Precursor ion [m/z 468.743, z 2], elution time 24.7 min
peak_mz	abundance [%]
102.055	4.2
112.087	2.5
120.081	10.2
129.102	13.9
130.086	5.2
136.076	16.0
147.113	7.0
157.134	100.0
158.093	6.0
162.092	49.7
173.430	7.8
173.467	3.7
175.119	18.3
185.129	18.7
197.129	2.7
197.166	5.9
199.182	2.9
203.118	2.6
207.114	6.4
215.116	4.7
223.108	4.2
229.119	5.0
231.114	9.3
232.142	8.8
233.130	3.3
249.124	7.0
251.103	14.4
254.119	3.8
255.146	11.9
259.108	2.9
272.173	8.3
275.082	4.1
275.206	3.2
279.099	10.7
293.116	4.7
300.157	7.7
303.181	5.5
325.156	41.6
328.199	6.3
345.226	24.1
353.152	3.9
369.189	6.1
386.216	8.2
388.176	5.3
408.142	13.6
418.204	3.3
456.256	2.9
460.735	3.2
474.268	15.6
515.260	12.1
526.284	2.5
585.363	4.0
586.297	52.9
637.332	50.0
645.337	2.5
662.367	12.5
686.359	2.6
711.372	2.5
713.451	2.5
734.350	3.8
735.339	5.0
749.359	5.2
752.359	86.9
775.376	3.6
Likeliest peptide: AIDYEIGR - firm
Mods: none | Molecular formula: C41H65N11O14 | Monoisotopic mass: 935.4712 Da | Matched intensity: 55% | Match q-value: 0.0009 | Protein: Aspartyl/glutamyl-tRNA(Asn/Gln) amidotransferase subunit B (gatB, Q8R680) | Location: 227-234 | Observed mass: 935.471 Da
Explained peaks: 175.12: y1, 232.14: y2, 345.23: y3, 474.27: y4, 637.33: y5, 752.36: y6, 185.13: b2, 300.16: b3, 158.09: y1-NH3, 215.12: y2-NH3, 328.20: y3-NH3, 456.26: y4-H2O, 734.35: y6-H2O, 735.34: y6-NH3, 157.13: a2, 229.12: int. ID, 251.10: int. DY-CO, 279.10: int. DY, 293.12: int. YE, 408.14: int. DYE, 102.06: Imm-E, 112.09: Imm-R-NH3, 136.08: Imm-Y

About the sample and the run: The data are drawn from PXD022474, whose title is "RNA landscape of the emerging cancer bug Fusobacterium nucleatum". Sample from Fusobacterium nucleatum subsp. nucleatum ATCC 23726. Sample conditions: strain: ATCC 23726. The protein sample was treated with trypsin for digestion. For these measurements the instrument was Orbitrap Fusion and fragmentation was done by HCD.